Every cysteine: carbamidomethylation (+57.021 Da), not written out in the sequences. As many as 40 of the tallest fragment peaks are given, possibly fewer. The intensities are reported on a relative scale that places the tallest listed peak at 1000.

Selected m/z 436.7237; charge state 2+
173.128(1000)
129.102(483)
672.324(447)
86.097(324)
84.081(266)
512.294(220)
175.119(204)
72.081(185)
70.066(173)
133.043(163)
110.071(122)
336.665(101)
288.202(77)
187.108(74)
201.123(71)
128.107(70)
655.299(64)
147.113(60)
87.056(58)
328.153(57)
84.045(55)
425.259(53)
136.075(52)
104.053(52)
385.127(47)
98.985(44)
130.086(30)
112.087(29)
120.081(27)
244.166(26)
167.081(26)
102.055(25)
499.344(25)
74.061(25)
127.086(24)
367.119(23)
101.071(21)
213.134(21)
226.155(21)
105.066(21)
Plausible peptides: {"SICSHLR": "near certain"}
Modified residues: only the fixed ones | Monoisotopic mass: 871.4334 Da | Mass error: -0.7 ppm | Bonds covered: 5 of 6 | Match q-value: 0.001 | Organism: Dreissena polymorpha | Precursor neutral mass: 871.433 Da | Order not shown by the fragments: S1-I2
Identified fragments:
immonium L/I	86.097
immonium H	110.071
immonium R-NH3	112.087
immonium C(cam)	133.043
a2	173.128
y1	175.119
b2	201.123
y2	288.202
y5-NH3++	328.153
y5++	336.665
int CSH-H2O	367.119
int CSH	385.127
y3	425.259
y4	512.294
y5-NH3	655.299
y5	672.324

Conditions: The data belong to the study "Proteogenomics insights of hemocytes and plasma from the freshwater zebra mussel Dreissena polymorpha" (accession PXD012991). Sampled organism(s): Dreissena polymorpha. Protease for the digest: trypsin. Mass spectrometer used: Q Exactive.